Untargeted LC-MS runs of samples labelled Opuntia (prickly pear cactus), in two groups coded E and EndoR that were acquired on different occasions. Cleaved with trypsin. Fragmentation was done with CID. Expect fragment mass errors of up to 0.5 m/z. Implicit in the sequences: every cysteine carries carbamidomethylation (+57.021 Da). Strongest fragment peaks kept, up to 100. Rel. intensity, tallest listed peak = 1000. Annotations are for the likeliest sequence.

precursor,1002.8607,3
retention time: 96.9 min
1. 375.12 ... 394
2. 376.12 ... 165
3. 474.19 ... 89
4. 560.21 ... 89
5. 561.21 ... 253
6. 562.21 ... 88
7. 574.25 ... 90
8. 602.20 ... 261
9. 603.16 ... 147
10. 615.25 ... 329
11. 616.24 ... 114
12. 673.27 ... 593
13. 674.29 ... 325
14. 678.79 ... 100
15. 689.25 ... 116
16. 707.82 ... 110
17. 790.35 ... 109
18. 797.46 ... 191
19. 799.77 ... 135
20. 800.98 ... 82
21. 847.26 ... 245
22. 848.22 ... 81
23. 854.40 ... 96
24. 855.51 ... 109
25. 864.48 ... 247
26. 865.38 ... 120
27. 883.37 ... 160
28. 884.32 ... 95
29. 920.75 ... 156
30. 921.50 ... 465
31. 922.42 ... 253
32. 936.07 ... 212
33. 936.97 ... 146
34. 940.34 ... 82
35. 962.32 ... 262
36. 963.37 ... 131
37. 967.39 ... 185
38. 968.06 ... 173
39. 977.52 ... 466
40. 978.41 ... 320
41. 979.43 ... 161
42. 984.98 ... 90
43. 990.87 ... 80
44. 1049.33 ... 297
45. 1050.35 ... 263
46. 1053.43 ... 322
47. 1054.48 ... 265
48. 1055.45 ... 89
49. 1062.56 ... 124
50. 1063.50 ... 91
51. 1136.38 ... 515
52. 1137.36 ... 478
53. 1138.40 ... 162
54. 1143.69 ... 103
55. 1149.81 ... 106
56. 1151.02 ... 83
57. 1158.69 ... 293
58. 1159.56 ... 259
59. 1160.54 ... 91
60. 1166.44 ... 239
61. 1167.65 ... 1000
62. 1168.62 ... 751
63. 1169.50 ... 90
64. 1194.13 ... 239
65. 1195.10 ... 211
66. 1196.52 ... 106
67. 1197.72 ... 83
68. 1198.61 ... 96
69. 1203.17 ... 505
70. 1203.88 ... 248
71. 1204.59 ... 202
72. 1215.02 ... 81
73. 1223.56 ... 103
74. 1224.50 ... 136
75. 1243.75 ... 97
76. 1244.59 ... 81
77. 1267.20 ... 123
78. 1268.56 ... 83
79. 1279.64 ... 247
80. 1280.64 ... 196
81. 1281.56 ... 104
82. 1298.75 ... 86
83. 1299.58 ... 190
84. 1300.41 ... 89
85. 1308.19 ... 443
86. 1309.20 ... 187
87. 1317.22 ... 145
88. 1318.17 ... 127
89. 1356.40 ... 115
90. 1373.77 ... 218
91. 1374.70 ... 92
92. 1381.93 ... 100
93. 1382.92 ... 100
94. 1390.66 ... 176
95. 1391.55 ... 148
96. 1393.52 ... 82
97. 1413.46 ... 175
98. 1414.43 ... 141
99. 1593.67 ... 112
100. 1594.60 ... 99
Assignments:
m/z 375.12: y3
m/z 474.19: y4
m/z 561.21: y5
m/z 562.21: y5 isotope
m/z 574.25: a5
m/z 602.20: b5
m/z 673.27: b6
m/z 674.29: b6 isotope
m/z 678.79: y13++
m/z 689.25: y6
m/z 790.35: y7
m/z 797.46: b15++
m/z 799.77: y16++
m/z 847.26: y8
m/z 848.22: y8 isotope
m/z 854.40: b17++
m/z 864.48: y17++
m/z 883.37: b8
m/z 884.32: b8 isotope
m/z 920.75: y18++
m/z 936.07: b18++
m/z 940.34: b9
m/z 962.32: y9
m/z 963.37: y9 isotope
m/z 977.52: y19++
m/z 1049.33: y10
m/z 1053.43: b10
m/z 1054.48: b10 isotope
m/z 1062.56: y21++
m/z 1136.38: y11
m/z 1167.65: y23++
m/z 1203.17: y24++
m/z 1223.56: b24++
m/z 1267.20: b25++
m/z 1279.64: b12
m/z 1280.64: b12 isotope
m/z 1299.58: y12
m/z 1300.41: y12 isotope
m/z 1317.22: y26++
m/z 1356.40: y13
m/z 1390.66: y27++ or b13-H2O
m/z 1413.46: y14
m/z 1414.43: y14 isotope
Call: LLFEVAPLGLLIENAGGYSSDGTQSVLDK
P(correct): 0.99
Also possible: n/a
Modified residues: none | Error: +0.2 ppm | Matched intensity: 50% | Bonds covered: 21 of 28 | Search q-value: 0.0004 | Residues the ladder does not order: L1-F3, E4-V5, P7-L8, N14-A15, L27-K29